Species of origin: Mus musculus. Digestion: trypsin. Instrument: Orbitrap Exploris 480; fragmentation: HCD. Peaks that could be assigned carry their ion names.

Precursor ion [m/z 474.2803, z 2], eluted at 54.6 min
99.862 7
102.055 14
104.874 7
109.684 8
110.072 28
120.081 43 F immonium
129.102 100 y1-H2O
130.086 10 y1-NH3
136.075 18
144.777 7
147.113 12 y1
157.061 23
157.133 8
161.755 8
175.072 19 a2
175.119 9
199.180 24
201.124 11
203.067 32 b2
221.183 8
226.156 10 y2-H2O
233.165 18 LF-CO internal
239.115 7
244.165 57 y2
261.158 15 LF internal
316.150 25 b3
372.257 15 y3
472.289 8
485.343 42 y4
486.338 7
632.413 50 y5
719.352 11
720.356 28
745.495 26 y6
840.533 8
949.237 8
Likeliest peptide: SDLFLKPK
Chance of being right: 0.99
Close rivals: -
Calculated mass: 946.5488 Da
Precursor mass error: -2.9 ppm
Share of listed intensity explained: 65%
Bond coverage: 6 of 7
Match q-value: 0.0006
Source protein: Regulator of G-protein signaling 10 (Rgs10, Q9CQE5)
Location: 149-156
Taxon: Mus musculus
Order taken from the database: S1-D2